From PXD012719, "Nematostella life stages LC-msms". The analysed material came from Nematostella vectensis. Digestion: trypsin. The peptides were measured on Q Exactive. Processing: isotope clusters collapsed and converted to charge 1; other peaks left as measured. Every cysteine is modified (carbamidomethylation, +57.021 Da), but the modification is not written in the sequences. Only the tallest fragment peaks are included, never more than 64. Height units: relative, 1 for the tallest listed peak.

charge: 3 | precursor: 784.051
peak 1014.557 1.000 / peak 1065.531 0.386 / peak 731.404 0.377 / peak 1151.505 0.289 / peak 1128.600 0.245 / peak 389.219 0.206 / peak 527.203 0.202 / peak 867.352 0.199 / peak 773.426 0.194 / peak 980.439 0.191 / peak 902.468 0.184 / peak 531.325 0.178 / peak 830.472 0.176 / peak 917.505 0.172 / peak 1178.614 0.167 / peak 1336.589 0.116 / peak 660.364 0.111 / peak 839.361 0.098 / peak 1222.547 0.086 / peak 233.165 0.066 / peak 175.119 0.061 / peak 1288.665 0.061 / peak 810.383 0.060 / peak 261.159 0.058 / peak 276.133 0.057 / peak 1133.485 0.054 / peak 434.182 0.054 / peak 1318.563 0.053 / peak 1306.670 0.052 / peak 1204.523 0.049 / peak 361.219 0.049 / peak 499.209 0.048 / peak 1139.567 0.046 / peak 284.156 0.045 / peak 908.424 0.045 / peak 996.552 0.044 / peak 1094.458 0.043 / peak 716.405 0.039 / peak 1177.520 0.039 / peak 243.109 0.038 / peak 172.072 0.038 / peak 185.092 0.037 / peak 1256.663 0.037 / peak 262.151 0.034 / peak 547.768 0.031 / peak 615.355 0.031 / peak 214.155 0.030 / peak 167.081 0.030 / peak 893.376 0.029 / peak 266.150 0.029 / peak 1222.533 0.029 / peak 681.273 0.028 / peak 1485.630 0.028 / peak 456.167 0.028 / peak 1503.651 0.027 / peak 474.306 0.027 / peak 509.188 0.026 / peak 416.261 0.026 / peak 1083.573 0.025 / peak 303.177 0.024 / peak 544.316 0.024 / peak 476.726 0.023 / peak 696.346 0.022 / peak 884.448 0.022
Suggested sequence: CGTHAPGWLNGANPSVAEGIVSR - 99%
PTMs: only the fixed ones
Molecular formula: C100H156N32O32S
Calculated monoisotopic mass: 2349.1284 Da
Matched intensity: 66%
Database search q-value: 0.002
Neutral mass: 2349.131 Da
Peptide ends: one end was not made by the enzyme
Order taken from the database: C1-H4, P6-G7
Explained peaks:
peak 1014.557 1.000 y10 / peak 1065.531 0.386 ? / peak 731.404 0.377 y7 / peak 1151.505 0.289 b11 / peak 1128.600 0.245 y11 / peak 389.219 0.206 ? / peak 527.203 0.202 b5 / peak 867.352 0.199 b8 / peak 773.426 0.194 ? / peak 980.439 0.191 b9 / peak 902.468 0.184 ? / peak 531.325 0.178 y5 / peak 830.472 0.176 y8 / peak 917.505 0.172 y9 / peak 1178.614 0.167 ? / peak 1336.589 0.116 b13 / peak 660.364 0.111 y6 / peak 839.361 0.098 a8 / peak 1222.547 0.086 b12 / peak 233.165 0.066 ? / peak 175.119 0.061 y1 / peak 1288.665 0.061 ? / peak 810.383 0.060 ? / peak 261.159 0.058 ? / peak 276.133 0.057 ? / peak 1133.485 0.054 b11-H2O / peak 434.182 0.054 b8++ / peak 1318.563 0.053 b13-H2O / peak 1306.670 0.052 ? / peak 1204.523 0.049 b12-H2O / peak 361.219 0.049 y3 / peak 499.209 0.048 a5 / peak 1139.567 0.046 ? / peak 284.156 0.045 ? / peak 908.424 0.045 ? / peak 996.552 0.044 y10-H2O / peak 1094.458 0.043 ? / peak 716.405 0.039 ? / peak 1177.520 0.039 ? / peak 243.109 0.038 internal-NGA / peak 172.072 0.038 internal-NG / peak 185.092 0.037 internal-PS / peak 1256.663 0.037 y13 / peak 262.151 0.034 y2 / peak 547.768 0.031 ? / peak 615.355 0.031 ? / peak 214.155 0.030 ? / peak 167.081 0.030 internal-PS-H2O / peak 893.376 0.029 ? / peak 266.150 0.029 ? / peak 1222.533 0.029 ? / peak 681.273 0.028 b7 / peak 1485.630 0.028 ? / peak 456.167 0.028 b4 / peak 1503.651 0.027 b15-NH3 / peak 474.306 0.027 y4 / peak 509.188 0.026 b5-H2O / peak 416.261 0.026 ? / peak 1083.573 0.025 ? / peak 303.177 0.024 ? / peak 544.316 0.024 ? / peak 476.726 0.023 ? / peak 696.346 0.022 ? / peak 884.448 0.022 ?